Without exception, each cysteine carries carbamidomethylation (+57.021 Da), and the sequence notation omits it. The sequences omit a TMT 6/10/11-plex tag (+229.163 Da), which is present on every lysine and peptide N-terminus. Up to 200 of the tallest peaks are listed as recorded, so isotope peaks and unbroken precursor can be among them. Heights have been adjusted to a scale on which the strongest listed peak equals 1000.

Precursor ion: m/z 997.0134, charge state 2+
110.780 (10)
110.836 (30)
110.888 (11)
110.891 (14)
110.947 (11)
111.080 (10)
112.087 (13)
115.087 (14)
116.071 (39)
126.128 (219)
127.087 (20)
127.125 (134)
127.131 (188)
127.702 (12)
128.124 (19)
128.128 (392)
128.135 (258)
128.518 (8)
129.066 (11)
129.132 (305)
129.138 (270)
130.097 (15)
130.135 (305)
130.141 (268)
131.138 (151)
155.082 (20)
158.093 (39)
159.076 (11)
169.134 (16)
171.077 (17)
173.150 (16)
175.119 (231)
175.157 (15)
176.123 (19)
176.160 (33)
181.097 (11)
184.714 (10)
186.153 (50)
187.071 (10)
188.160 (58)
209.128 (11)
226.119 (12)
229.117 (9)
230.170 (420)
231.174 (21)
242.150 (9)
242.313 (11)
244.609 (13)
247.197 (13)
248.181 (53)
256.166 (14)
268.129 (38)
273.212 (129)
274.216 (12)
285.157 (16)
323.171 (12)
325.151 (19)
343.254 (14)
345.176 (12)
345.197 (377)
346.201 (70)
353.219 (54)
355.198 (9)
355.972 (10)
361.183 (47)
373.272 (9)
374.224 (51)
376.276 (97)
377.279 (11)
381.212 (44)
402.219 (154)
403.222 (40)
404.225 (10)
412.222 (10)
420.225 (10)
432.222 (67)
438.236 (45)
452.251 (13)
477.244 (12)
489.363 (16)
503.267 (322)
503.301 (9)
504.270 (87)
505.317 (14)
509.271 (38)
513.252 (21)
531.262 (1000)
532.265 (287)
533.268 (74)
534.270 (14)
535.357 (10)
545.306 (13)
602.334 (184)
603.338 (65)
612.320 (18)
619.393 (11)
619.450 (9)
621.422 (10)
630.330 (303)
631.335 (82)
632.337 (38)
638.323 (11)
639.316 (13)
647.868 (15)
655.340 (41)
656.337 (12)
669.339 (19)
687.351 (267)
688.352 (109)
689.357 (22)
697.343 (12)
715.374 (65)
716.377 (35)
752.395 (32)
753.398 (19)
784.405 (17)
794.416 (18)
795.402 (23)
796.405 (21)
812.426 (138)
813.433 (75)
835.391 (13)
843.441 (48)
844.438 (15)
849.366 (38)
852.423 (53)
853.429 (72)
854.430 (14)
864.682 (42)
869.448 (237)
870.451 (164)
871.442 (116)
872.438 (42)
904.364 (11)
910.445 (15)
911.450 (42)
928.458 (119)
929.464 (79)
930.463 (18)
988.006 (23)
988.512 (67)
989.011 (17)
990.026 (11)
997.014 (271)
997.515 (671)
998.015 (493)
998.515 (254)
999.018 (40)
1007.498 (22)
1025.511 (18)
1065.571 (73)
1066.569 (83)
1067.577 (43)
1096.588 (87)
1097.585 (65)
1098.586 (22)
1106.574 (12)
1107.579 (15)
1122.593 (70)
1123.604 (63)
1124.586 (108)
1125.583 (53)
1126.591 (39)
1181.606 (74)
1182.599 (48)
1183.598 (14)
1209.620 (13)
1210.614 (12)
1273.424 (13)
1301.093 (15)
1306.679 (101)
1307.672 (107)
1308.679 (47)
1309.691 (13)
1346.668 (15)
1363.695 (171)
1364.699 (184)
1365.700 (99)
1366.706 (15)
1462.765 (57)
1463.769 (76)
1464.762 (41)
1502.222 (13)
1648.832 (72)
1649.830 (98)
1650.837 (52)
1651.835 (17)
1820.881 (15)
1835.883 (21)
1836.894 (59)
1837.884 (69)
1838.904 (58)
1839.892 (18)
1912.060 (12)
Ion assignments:
  175.119 y1 +R
  361.183 y3 +GE
  432.222 y4 +A
  545.306 y5 +L
  715.374 y7 +P(+15.99)G
  812.426 y8 +P
  869.448 y9 +G
  1065.571 y11 +PV
  1122.593 y12 +G
  1209.620 y13 +S
  1306.679 y14 +P
  1363.695 y15 +G
  1462.765 y16 +V
  1648.832 y18 +GE
  345.197 b1 +D
  402.219 b2 +G
  531.262 b3 +E
  630.330 b4 +V
  687.351 b5 +G
  784.405 b6 +P
  871.442 b7 +S
  928.458 b8 +G
  1025.511 b9 +P
  1124.586 b10 +V
  1181.606 b11 +G
  158.093 y1-17
  794.416 y8-18
  795.402 y8-17
  852.423 y9-17
  1346.668 y15-17
  513.252 b3-18
  612.320 b4-18
  669.339 b5-18
  853.429 b7-18
  910.445 b8-18
  1007.498 b9-18
  1106.574 b10-18
  374.224 a2
  503.267 a3
  602.334 a4
  843.441 a7
  997.515 a9
  1096.588 a10
  988.006 prec-18^2
  997.014 prec^2
  127.087 internal-GP-28
  129.066 internal-AG
  155.082 internal-GP
  159.076 internal-GE-28
  171.077 internal-P(+15.99)G
  187.071 internal-GE
  229.117 internal-EV
  242.150 internal-GLA
  268.129 internal-GPP(+15.99)
  325.151 internal-GPP(+15.99)G
  355.198 internal-P(+15.99)GLA
  381.212 internal-PP(+15.99)GL
  412.222 internal-P(+15.99)GLAG
  438.236 internal-PSGPV
  452.251 internal-PP(+15.99)GLA
  509.271 internal-PP(+15.99)GLAG
  112.087 imm. R-17
  230.170 intact tag
  126.128 tag reporter
  127.125 tag reporter
  127.131 tag reporter
  128.124 tag reporter
  128.128 tag reporter
  128.135 tag reporter
  129.132 tag reporter
  129.138 tag reporter
  130.135 tag reporter
  130.141 tag reporter
  131.138 tag reporter
  176.123 y1 M+1
  231.174 intact tag M+1
  346.201 b1 M+1
  403.222 b2 M+1
  404.225 b2 M+2
  504.270 a3 M+1
  532.265 b3 M+1
  533.268 b3 M+2
  534.270 b3 M+3
  603.338 a4 M+1
  631.335 b4 M+1
  632.337 b4 M+2
  688.352 b5 M+1
  689.357 b5 M+2
  716.377 y7 M+1
  796.405 y8-17 M+1
  813.433 y8 M+1
  844.438 a7 M+1
  854.430 b7-18 M+1
  870.451 y9 M+1
  872.438 b7 M+1
  929.464 b8 M+1
  930.463 b8 M+2
  998.515 a9 M+1
  1066.569 y11 M+1
  1067.577 y11 M+2
  1097.585 a10 M+1
  1098.586 a10 M+2
  1107.579 b10-18 M+1
  1123.604 y12 M+1
  1125.583 b10 M+1
  1126.591 b10 M+2
  1182.599 b11 M+1
  1183.598 b11 M+2
  1210.614 y13 M+1
  1307.672 y14 M+1
  1308.679 y14 M+2
  1309.691 y14 M+3
  1364.699 y15 M+1
  1365.700 y15 M+2
  1366.706 y15 M+3
  1463.769 y16 M+1
  1464.762 y16 M+2
  1649.830 y18 M+1
  1650.837 y18 M+2
  1651.835 y18 M+3
Top candidate: DGEVGPSGPVGPP(+15.99)GLAGER, 0.75

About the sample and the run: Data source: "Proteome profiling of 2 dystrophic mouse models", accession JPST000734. organism=Mus musculus. Peptides were produced with trypsin as the protease. The instrument was Q Exactive, and the fragmentation method was HCD.